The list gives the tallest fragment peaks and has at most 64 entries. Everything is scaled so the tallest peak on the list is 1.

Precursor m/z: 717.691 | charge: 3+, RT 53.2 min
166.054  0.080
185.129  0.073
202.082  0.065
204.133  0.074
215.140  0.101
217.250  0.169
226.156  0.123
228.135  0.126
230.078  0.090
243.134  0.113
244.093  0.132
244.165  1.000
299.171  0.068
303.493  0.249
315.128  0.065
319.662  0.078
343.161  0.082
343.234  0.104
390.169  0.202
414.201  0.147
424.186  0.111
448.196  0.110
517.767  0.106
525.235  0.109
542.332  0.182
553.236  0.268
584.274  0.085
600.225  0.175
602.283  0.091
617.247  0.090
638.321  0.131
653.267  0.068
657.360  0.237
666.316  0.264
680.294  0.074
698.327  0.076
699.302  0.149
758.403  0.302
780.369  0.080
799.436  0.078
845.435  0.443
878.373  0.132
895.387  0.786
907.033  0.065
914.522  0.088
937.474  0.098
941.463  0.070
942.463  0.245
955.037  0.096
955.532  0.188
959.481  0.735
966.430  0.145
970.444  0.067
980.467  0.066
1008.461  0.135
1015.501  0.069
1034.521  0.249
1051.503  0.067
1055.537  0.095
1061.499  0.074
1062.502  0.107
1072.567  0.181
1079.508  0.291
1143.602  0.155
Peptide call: LEM[Oxidation]YINDLAINSTDGAAVPK
Probability: 99%
Modified residues: oxidation on M3; Chemical formula: C93H151N23O33S; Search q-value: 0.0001; Stretches of unproven order: L1-E2, N6-D7, G15-A17, P19-K20
Fragment assignments: 185.129: internal-LA | 202.082: internal-NS | 215.140: a2 | 226.156: y2-H2O | 228.135: internal-IN | 230.078: internal-ND | 243.134: b2 | 244.093: internal-DGA | 244.165: y2 | 299.171: internal-AIN | 315.128: internal-DGAA | 343.161: internal-IND | 343.234: y3 | 390.169: b3 | 414.201: internal-NDLA | 525.235: a4 | 542.332: y6 | 553.236: b4 | 638.321: a5 | 657.360: y7 | 666.316: b5 | 758.403: y8 | 845.435: y9 | 895.387: b7 | 941.463: y10-H2O | 942.463: y10-NH3 | 959.481: y10 | 1008.461: b8 | 1055.537: y11-NH3 | 1061.499: b9-H2O | 1072.567: y11 | 1079.508: b9 | 1143.602: y12

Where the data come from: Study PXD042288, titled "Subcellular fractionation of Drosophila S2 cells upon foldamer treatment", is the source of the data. Organism(s): Drosophila melanogaster. Experimental condition: material: cultured cells; medium: Schneider's Drosophila medium; time: 48 h. Proteolysis: trypsin. Instrument: Q Exactive HF; fragmentation: HCD.